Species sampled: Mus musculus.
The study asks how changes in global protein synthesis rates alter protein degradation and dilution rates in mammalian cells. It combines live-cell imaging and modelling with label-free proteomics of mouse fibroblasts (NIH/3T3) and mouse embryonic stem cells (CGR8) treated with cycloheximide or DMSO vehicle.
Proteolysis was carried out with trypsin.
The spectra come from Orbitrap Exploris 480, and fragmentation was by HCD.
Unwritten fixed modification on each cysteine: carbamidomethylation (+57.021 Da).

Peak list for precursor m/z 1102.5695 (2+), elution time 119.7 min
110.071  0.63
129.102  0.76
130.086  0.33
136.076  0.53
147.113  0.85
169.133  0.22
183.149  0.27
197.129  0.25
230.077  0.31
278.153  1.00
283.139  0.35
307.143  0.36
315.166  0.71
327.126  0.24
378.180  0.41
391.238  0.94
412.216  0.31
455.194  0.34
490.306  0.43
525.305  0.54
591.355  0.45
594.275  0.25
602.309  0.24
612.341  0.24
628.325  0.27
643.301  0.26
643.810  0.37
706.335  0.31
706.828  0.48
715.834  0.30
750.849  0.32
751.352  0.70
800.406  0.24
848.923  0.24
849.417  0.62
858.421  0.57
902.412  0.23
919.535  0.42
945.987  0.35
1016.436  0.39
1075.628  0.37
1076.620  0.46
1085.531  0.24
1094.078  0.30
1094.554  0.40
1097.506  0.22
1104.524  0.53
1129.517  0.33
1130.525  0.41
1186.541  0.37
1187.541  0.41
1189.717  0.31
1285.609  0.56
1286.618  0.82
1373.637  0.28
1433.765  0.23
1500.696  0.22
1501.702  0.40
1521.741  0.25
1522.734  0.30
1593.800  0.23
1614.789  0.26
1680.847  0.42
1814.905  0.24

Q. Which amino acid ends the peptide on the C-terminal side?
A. K (lysine).

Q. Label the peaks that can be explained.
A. 147.113 [y1 +K], 278.153 [y2 +M], 391.238 [y3 +L], 490.306 [y4 +V], 591.355 [y5 +T], 919.535 [y9], 1075.628 [y11 +GV], 315.166 [b3 +KGE], 412.216 [b4 +P], 525.305 [b5 +I], 612.341 [b6 +S], 1016.436 [b9 +CED], 1129.517 [b10 +L], 1186.541 [b11 +G], 1285.609 [b12 +V], 643.301 [b12++], 1500.696 [b15 +SGA], 750.849 [b15++], 129.102 [y1-H2O], 130.086 [y1-NH3], 706.335 [b14-H2O++], 706.828 [b14-NH3++], 848.923 [b17-H2O++], 1130.525 [b10 M+1], 1187.541 [b11 M+1], 1286.618 [b12 M+1], 1501.702 [b15 M+1]

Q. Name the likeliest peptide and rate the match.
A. KGEPISCEDLGVSGALTVLMK [99%]